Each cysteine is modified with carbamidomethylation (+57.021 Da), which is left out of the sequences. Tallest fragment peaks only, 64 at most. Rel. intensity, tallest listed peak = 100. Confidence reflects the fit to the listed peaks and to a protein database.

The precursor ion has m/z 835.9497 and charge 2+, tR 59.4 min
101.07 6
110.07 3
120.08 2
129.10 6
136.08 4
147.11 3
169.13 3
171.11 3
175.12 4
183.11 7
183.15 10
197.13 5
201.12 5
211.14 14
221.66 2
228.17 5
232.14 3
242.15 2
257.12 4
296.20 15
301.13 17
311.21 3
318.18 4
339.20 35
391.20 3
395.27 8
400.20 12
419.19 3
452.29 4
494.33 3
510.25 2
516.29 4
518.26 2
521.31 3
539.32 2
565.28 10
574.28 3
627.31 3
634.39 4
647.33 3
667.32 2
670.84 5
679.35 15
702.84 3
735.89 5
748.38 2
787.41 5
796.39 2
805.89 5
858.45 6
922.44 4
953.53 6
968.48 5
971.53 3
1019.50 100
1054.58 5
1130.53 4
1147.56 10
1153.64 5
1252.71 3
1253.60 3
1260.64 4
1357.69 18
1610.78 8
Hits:
- VTLPLQPSSTMGQVGR (confidence 0.99)
PTMs: none | Formula: C71H123N21O23S | Calculated mass: 1669.8821 Da | Precursor error: +1.6 ppm | Share of listed intensity explained: 64% | Protein: Bcl-2 homologous antagonist/killer (BAK1, Q16611)
Matched peaks:
mz,ion
1019.50,y10
339.20,int(PLQ)
1357.69,y13
679.35,y13^2+
296.20,b3-H2O
211.14,int(LP)
1147.56,y11
183.15,int(LP-CO)
565.28,y11-H2O^2+
183.11,b2-H2O
101.07,immonium Q
735.89,y14^2+
201.12,b2
670.84,y13-NH3^2+
175.12,y1
1260.64,y12
516.29,y5
1130.53,y11-NH3
922.44,y9
452.29,int(LPLQ)
634.39,b6-H2O
232.14,y2
574.28,y11^2+
647.33,y6
242.15,int(LQ)
510.25,y10^2+
748.38,y7
Further peaks fit a co-eluting peptide: TPGYVVTPHTMNLLK, charge 2, m/z 835.95; its peaks: y1 147.11, b4 419.19, b5 518.26, y8 953.53, y9 1054.58, y10 1153.64, y11 1252.71

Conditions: Sample species: Homo sapiens. Fragmentation method: HCD.